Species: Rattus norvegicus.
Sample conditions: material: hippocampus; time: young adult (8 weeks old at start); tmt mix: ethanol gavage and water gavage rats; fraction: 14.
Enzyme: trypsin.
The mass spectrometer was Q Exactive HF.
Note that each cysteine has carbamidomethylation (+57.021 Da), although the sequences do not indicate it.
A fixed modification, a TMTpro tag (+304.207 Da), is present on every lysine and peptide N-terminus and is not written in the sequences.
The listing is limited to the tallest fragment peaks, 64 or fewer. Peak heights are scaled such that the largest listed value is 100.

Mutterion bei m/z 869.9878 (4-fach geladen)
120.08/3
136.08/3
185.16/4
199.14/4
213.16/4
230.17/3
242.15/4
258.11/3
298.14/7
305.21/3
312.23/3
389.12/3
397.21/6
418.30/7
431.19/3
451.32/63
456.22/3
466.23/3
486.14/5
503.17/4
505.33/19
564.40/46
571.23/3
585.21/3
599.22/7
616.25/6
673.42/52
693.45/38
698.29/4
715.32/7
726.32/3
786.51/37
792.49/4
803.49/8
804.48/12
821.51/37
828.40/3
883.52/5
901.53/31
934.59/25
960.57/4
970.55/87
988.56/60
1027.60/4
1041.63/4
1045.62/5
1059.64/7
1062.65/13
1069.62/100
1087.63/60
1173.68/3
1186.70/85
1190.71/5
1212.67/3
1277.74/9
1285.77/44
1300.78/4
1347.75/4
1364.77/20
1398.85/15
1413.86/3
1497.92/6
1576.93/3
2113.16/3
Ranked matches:
1. LSPALDSVVVIVCGGNNISSQQLQELK | 99%
Modifications: only the fixed ones
Calculated mass: 3475.9206 Da
Error: +0.4 ppm
Backbone bonds with an ion: 20 of 26
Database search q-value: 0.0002
Taxon: Rattus norvegicus
Measured neutral mass: 3475.922 Da
Order not shown by the fragments: P3-A4, C13-I18
Assignments: 1069.62 = b(8)-H2O, 970.55 = b(7)-H2O, 1186.70 = b(9), 451.32 = y(1), 1087.63 = b(8), 988.56 = b(7), 673.42 = b(4), 564.40 = y(2), 1285.77 = b(10), 693.45 = y(3), 821.51 = y(4), 786.51 = b(5), 901.53 = b(6), 934.59 = y(5), 1364.77 = y(9), 505.33 = b(2), 1398.85 = b(11), 1062.65 = y(6), 804.48 = y(4)-NH3, 1277.74 = y(8), 803.49 = y(4)-H2O, 1059.64 = a(8), 418.30 = b(1), 397.21 = internal-PALD, 1497.92 = b(12), 1190.71 = y(7), 1045.62 = y(6)-NH3, 883.52 = b(6)-H2O, 199.14 = internal-VV, 960.57 = a(7), 1347.75 = y(9)-NH3, 213.16 = internal-VI, 242.15 = internal-QL, 185.16 = internal-VI-CO, 305.21 = tag ion, 258.11 = internal-QE, 312.23 = internal-VVI, 2113.16 = b(18), 389.12 = internal-CGGN, 1173.68 = y(7)-NH3, 431.19 = internal-SSQQ